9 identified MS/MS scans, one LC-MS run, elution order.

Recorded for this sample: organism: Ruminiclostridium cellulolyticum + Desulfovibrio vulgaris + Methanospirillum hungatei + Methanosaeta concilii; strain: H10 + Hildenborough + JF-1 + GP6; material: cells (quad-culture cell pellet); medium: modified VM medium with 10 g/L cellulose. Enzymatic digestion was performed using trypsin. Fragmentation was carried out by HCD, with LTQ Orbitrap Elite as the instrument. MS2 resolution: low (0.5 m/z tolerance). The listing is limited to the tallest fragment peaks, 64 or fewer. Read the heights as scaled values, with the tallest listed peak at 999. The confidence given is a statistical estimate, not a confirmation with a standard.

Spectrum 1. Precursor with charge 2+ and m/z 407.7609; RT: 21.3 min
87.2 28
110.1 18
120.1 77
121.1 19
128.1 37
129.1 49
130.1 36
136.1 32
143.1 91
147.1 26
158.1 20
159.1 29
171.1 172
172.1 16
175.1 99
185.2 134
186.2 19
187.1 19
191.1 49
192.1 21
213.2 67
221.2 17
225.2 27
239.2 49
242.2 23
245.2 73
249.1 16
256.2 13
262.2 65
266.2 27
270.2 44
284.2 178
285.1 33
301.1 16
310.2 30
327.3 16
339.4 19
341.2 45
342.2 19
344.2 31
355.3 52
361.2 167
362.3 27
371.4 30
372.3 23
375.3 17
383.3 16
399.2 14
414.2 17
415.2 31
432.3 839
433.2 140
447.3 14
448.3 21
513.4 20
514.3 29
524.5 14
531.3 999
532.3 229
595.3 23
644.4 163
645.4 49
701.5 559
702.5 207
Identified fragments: 175.1 y1 +R | 262.2 y2 +S | 361.2 y3 +V | 432.3 y4 +A | 531.3 y5 +V | 644.4 y6 +I | 701.5 y7 +G | 171.1 b2 +LG | 284.2 b3 +I | 383.3 b4 +V | 158.1 y1-NH3 | 245.2 y2-NH3 | 344.2 y3-NH3 | 415.2 y4-NH3 | 513.4 y5-H2O | 514.3 y5-NH3 | 143.1 a2 | 355.3 a4 | 362.3 y3 13C | 433.2 y4 13C | 532.3 y5 13C | 645.4 y6 13C | 702.5 y7 13C
Putative peptide: LGIVAVSR
P(correct): 99%
Calculated monoisotopic mass: 813.5072 Da | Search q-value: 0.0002

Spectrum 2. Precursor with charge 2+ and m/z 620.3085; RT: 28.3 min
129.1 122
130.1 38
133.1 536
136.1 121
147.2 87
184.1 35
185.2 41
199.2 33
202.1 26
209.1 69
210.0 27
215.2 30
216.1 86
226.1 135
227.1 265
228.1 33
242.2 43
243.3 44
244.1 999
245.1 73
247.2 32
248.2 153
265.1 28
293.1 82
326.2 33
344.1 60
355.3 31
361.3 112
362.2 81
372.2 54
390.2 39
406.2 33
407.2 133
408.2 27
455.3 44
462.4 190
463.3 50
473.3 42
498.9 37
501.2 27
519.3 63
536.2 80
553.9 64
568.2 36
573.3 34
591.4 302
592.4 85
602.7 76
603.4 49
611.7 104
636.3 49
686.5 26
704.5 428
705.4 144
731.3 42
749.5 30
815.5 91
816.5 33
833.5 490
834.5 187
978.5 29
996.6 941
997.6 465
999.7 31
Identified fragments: 147.2 y1 +K | 248.2 y2 +T | 361.3 y3 +I | 462.4 y4 +T | 591.4 y5 +E | 704.5 y6 +I | 833.5 y7 +E | 996.6 y8 +Y | 498.9 y8^2 | 244.1 b2 +DQ | 407.2 b3 +Y | 536.2 b4 +E | 129.1 y1-H2O | 573.3 y5-H2O | 686.5 y6-H2O | 815.5 y7-H2O | 978.5 y8-H2O | 226.1 b2-H2O | 227.1 b2-NH3 | 390.2 b3-NH3 | 519.3 b4-NH3 | 216.1 a2 | 136.1 Imm-Y | 408.2 b3 13C | 463.3 y4 13C | 592.4 y5 13C | 705.4 y6 13C | 834.5 y7 13C | 997.6 y8 13C
Putative peptide: DQYEIETITK
P(correct): 99%
Calculated monoisotopic mass: 1238.6030 Da | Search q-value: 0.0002

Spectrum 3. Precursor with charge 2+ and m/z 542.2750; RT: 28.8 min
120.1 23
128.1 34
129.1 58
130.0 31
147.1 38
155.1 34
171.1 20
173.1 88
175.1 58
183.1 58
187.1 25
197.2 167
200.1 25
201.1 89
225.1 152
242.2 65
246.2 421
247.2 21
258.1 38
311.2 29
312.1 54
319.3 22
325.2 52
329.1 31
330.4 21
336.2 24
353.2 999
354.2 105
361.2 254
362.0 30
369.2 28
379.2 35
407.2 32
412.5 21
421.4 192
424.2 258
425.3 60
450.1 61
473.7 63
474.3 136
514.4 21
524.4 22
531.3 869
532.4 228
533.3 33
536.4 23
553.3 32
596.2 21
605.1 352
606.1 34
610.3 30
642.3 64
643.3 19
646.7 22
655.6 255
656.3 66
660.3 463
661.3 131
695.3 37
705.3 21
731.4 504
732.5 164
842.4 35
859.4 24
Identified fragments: 175.1 y1 +R | 246.2 y2 +A | 361.2 y3 +D | 474.3 y4 +I | 531.3 y5 +G | 660.3 y6 +E | 731.4 y7 +A | 859.4 y8 +Q | 225.1 b2 +[-17.0265]-QL | 353.2 b3 +Q | 424.2 b4 +A | 553.3 b5 +E | 610.3 b6 +G | 514.4 y5-NH3 | 642.3 y6-H2O | 842.4 y8-NH3 | 421.4 y8-H2O^2 | 336.2 b3-NH3 | 407.2 b4-NH3 | 705.3 b7-H2O | 197.2 a2 | 325.2 a3 | 695.3 a7 | 354.2 b3 13C | 362.0 y3 13C | 425.3 b4 13C | 532.4 y5 13C | 661.3 y6 13C | 732.5 y7 13C
Putative peptide: [-17.0265]-QLQAEGIDAR
P(correct): 99%
Calculated monoisotopic mass: 1082.5356 Da | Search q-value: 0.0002

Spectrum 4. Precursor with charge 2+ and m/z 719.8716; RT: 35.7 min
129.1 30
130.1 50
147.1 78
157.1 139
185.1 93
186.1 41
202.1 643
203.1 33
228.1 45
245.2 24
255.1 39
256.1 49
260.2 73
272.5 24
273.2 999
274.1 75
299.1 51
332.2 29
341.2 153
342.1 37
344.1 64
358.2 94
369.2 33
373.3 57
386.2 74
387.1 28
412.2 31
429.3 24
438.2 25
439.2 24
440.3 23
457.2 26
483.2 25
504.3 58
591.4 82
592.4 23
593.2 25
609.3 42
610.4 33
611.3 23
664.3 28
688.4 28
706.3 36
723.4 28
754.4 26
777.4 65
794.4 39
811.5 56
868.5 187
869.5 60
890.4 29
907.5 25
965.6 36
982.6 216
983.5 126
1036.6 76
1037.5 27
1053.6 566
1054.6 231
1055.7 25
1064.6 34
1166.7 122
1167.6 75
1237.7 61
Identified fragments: 147.1 y1 +K | 260.2 y2 +I | 373.3 y3 +L | 504.3 y4 +M | 591.4 y5 +S | 754.4 y6 +Y | 811.5 y7 +G | 868.5 y8 +G | 982.6 y9 +N | 1053.6 y10 +A | 1166.7 y11 +I | 1237.7 y12 +A | 202.1 b2 +SN | 273.2 b3 +A | 386.2 b4 +I | 457.2 b5 +A | 129.1 y1-H2O | 130.1 y1-NH3 | 794.4 y7-NH3 | 965.6 y9-NH3 | 1036.6 y10-NH3 | 185.1 b2-NH3 | 255.1 b3-H2O | 256.1 b3-NH3 | 369.2 b4-NH3 | 245.2 a3 | 358.2 a4 | 429.3 a5 | 387.1 b4 13C | 592.4 y5 13C | 869.5 y8 13C | 983.5 y9 13C | 1037.5 y10-NH3 13C | 1054.6 y10 13C | 1167.6 y11 13C
Putative peptide: SNAIANGGYSMLIK
P(correct): 99%
Calculated monoisotopic mass: 1437.7286 Da | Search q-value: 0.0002

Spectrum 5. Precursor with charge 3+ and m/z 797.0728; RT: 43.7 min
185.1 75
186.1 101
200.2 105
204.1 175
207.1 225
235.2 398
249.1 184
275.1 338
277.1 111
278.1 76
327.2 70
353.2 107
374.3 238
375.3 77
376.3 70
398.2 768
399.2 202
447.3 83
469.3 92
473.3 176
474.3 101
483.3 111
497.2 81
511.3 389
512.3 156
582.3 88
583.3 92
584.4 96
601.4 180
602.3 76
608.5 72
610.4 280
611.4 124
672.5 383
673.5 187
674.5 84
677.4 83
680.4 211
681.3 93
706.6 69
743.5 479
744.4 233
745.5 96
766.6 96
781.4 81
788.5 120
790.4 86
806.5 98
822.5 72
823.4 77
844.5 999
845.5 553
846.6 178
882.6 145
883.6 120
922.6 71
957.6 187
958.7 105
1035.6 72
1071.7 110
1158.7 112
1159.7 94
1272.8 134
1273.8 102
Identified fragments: 204.1 y2 +GK | 275.1 y3 +A | 374.3 y4 +V | 473.3 y5 +V | 601.4 y6 +Q | 672.5 y7 +A | 743.5 y8 +A | 844.5 y9 +T | 957.6 y10 +I | 1071.7 y11 +N | 1158.7 y12 +S | 1272.8 y13 +N | 235.2 b2 +AY | 398.2 b3 +Y | 511.3 b4 +I | 610.4 b5 +V | 186.1 y2-H2O | 583.3 y6-H2O | 584.4 y6-NH3 | 766.6 y15-H2O^2 | 822.5 b7-H2O | 207.1 a2 | 483.3 a4 | 375.3 y4 13C | 399.2 b3 13C | 512.3 b4 13C | 602.3 y6 13C | 611.4 b5 13C | 673.5 y7 13C | 744.4 y8 13C | 845.5 y9 13C | 958.7 y10 13C | 1273.8 y13 13C
Putative peptide: AYYIVTENYNSNITAAQVVAGK
P(correct): 99%
Calculated monoisotopic mass: 2388.1961 Da | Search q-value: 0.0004

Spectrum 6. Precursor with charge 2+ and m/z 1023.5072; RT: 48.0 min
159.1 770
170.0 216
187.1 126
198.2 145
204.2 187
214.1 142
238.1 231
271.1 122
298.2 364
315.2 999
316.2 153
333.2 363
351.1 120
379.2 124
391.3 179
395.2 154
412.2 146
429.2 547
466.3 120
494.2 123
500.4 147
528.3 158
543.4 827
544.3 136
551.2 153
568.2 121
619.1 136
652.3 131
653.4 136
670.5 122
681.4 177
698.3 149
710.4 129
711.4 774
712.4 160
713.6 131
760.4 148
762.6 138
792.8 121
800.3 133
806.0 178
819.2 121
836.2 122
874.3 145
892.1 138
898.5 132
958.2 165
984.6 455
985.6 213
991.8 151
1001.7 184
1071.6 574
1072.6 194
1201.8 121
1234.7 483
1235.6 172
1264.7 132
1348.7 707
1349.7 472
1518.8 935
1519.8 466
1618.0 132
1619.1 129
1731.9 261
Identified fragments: 333.2 y2 +WK | 543.4 y4 +PI | 711.4 y6 +PA | 984.6 y9 +GSE | 1071.6 y10 +S | 1234.7 y11 +Y | 1348.7 y12 +N | 1518.8 y14 +GI | 1618.0 y15 +V | 1731.9 y16 +N | 315.2 b2 +WQ | 429.2 b3 +N | 528.3 b4 +V | 698.3 b6 +GI | 298.2 b2-NH3 | 412.2 b3-NH3 | 568.2 b5-NH3 | 681.4 b6-NH3 | 500.4 a4 | 670.5 a6 | 544.3 y4 13C | 712.4 y6 13C | 985.6 y9 13C | 1072.6 y10 13C | 1235.6 y11 13C | 1349.7 y12 13C | 1519.8 y14 13C | 1619.1 y15 13C
Putative peptide: WQNVGINYSGSEPAPIWK
P(correct): 99%
Calculated monoisotopic mass: 2045.0007 Da | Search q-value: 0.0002

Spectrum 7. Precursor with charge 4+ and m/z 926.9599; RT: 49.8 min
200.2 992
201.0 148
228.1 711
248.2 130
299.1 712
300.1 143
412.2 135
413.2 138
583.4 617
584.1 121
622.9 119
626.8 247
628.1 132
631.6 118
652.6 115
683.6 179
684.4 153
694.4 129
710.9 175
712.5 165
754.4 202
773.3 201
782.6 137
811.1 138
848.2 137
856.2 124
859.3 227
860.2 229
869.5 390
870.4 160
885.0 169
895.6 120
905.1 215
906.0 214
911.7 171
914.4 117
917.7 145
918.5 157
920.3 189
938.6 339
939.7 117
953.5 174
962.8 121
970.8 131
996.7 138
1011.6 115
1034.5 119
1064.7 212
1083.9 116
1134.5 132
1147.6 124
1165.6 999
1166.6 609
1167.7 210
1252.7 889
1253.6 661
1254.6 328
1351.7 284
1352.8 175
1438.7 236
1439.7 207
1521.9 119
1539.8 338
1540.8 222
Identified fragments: 248.2 y2 +TK | 953.5 y8 | 1165.6 y10 +PD | 1252.7 y11 +S | 1351.7 y12 +V | 1438.7 y13 +S | 1539.8 y14 +T | 228.1 b2 +NI | 299.1 b3 +A | 412.2 b4 +I | 1064.7 b10 | 782.6 b15^2 | 1034.5 b20^2 | 1083.9 b21^2 +V | 1134.5 b22^2 +T | 694.4 b7-NH3 | 918.5 b9-H2O | 895.6 b17-H2O^2 | 996.7 b19-H2O^2 | 200.2 a2 | 583.4 b11^2 or y10^2 | 1147.6 y10-H2O or b11-H2O | 1166.6 y10 13C | 1253.6 y11 13C | 1352.8 y12 13C | 1439.7 y13 13C | 1540.8 y14 13C
Putative peptide: NIAIGKNPQQTPVSDIMTTGVTSVSPDMEMSQVTK
P(correct): 90%
Calculated monoisotopic mass: 3703.8107 Da | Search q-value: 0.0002

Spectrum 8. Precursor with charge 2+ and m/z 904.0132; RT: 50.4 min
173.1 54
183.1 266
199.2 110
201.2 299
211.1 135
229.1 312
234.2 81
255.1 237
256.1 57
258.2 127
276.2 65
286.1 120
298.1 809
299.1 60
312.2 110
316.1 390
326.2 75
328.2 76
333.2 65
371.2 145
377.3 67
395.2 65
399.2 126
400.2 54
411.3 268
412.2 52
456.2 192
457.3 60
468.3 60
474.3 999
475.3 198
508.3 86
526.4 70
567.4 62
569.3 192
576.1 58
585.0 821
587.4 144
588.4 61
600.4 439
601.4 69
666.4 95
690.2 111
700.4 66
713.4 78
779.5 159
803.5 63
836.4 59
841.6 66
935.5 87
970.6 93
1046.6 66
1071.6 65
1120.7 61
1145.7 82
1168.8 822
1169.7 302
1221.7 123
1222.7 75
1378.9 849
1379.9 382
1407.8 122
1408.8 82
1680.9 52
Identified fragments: 234.2 y2 +SK | 333.2 y3 +V | 600.4 y6 +PAV | 713.4 y7 +L | 841.6 y8 +Q | 970.6 y9 +E | 1071.6 y10 +T | 1168.8 y11 +P | 585.0 y11^2 | 1378.9 y13 +PI | 690.2 y13^2 | 229.1 b2 +DI | 316.1 b3 +S | 526.4 b5 +IP | 211.1 b2-H2O | 298.1 b3-H2O | 411.3 b4-H2O | 508.3 b5-H2O | 201.2 a2 | 412.2 b4-H2O 13C | 601.4 y6 13C | 1169.7 y11 13C | 1379.9 y13 13C
Putative peptide: DISIPIPTEQLPAVVSK
P(correct): 99%
Calculated monoisotopic mass: 1806.0139 Da | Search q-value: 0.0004

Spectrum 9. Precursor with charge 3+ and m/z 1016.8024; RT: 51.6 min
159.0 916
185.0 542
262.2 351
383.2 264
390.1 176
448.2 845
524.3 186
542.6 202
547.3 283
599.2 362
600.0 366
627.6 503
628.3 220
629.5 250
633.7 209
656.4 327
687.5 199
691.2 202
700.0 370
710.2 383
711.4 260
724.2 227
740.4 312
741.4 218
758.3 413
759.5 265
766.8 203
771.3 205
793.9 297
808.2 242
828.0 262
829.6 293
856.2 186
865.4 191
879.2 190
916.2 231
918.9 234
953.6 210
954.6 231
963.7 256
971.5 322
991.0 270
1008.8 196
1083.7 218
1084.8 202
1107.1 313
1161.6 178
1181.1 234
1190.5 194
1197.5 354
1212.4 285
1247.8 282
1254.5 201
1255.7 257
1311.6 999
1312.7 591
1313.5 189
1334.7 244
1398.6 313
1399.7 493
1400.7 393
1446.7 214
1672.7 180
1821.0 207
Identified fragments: 262.2 y2 +DK | 448.2 y4 +DA | 547.3 y5 +V | 710.2 y6 +Y | 1197.5 y10 | 1254.5 y11 +G | 1311.6 y12 +G | 656.4 y12^2 | 1398.6 y13 +S | 700.0 y13^2 | 185.0 b2 +IA | 687.5 b7 | 1083.7 b11 | 740.4 b8-H2O | 724.2 b14-H2O^2 | 953.6 y8 or b10-NH3 | 159.0 Imm-W | 1312.7 y12 13C
Putative peptide: IALSSNTAPDIFFSWSGGPM[+15.9949]NEYVDADK
P(correct): 90%
Calculated monoisotopic mass: 3047.3859 Da | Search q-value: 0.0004